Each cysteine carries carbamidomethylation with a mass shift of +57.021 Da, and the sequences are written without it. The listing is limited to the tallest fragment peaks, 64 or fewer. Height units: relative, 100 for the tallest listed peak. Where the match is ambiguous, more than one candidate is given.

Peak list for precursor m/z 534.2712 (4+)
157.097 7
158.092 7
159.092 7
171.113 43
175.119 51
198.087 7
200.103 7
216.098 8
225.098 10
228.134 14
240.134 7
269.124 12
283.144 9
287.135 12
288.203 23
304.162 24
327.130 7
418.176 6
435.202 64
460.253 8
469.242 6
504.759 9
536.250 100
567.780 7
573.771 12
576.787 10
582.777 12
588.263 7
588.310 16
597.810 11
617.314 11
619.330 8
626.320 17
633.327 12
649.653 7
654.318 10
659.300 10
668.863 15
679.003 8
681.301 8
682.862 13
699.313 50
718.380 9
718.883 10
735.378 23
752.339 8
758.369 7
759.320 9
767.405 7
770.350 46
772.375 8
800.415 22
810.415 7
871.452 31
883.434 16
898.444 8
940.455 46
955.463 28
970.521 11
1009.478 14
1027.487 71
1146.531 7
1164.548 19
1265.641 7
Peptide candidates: {"VAGASEKDIVHSGLAYTMER": "very high, 99%"}
PTMs: none | Precursor mass error: +1.5 ppm | Explained intensity: 72% | Backbone bonds with an ion: 16 of 19 | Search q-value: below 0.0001
Fragment annotation: 175.12 is y1 | 304.16 is y2 | 435.20 is y3 | 536.25 is y4 | 699.31 is y5 | 770.35 is y6 | 883.43 is y7 | 940.46 is y8 | 1027.49 is y9 | 1164.55 is y10 | 582.78 is y10^2 | 810.42 is y14^2 | 679.00 is y19^3 | 171.11 is b2 | 228.13 is b3 | 758.37 is b8 | 871.45 is b9 | 970.52 is b10 | 597.81 is b12^2 | 626.32 is b13^2 | 682.86 is b14^2 | 718.38 is b15^2 | 158.09 is y1-NH3 | 287.14 is y2-NH3 | 418.18 is y3-NH3 | 681.30 is y5-H2O | 752.34 is y6-H2O | 1009.48 is y9-H2O | 1146.53 is y10-H2O | 573.77 is y10-H2O^2 | 617.31 is b13-H2O^2 | 198.09 is GAS-H2O internal | 200.10 is AGA internal | 216.10 is GAS internal | 225.10 is HS internal | 718.88 is b15^2 iso1

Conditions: Species sampled: Dicentrarchus labrax. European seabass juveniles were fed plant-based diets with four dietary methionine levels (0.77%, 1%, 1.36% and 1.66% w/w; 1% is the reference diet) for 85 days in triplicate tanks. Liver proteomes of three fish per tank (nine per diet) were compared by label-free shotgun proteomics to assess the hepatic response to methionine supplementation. Digestion of the proteins employed trypsin. The mass spectrometer used for acquisition was Q Exactive.